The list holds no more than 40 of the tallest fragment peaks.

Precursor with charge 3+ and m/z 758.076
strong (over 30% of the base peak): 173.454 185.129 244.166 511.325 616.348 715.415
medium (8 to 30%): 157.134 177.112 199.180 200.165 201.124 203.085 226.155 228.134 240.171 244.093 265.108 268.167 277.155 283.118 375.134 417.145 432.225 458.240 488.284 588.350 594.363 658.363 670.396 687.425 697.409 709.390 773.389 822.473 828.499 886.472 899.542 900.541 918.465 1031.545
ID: LAVGAGFVIAMAGDIIDM[+15.9949]PGLPK
Confidence in the match: 0.90
Other possibilities: none found
Modifications: oxidation on M18; Elemental formula: C103H170N24O29S2; Monoisotopic mass: 2271.2007 Da; Matched intensity: 67%; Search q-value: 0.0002; Protein match: Formate--tetrahydrofolate ligase (fhs, Q8RHF4); Organism: Fusobacterium nucleatum; Observed mass: 2271.206 Da; Stretches of unproven order: L1-A2, V3-F7, M11-I15, P19-L21, P22-K23
Annotated peaks:
m/z 157.134: a_2
m/z 185.129: b_2
m/z 203.085: int. AM
m/z 226.155: y_2-H2O
m/z 228.134: int. AVG
m/z 244.093: int. AGD
m/z 244.166: y_2
m/z 268.167: int. PGL
m/z 375.134: int. MAGD
m/z 417.145: int. DM[+15.9949]PG
m/z 511.325: y_5
m/z 588.350: a_7
m/z 594.363: y_6-CH4SO
m/z 616.348: b_7
m/z 658.363: y_6
m/z 687.425: a_8
m/z 697.409: b_8-H2O
m/z 709.390: y_7-CH4SO
m/z 715.415: b_8
m/z 773.389: y_7
m/z 822.473: y_8-CH4SO
m/z 828.499: b_9
m/z 886.472: y_8
m/z 899.542: b_10

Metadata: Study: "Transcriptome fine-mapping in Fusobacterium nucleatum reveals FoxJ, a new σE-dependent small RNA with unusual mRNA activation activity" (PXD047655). The sample was obtained from Fusobacterium nucleatum subsp. nucleatum ATCC 23726. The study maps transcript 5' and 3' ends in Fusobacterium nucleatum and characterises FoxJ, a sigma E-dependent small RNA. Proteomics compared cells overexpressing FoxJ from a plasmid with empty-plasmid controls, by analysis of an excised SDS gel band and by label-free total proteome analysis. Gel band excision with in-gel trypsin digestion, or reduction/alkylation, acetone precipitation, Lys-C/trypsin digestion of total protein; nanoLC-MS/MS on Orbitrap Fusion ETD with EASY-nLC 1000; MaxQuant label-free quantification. The sample: strain: ATCC 23726; material: cells; genome: NZ_CP028109.1. Enzyme: trypsin. Instrument and fragmentation method: Orbitrap Fusion, HCD.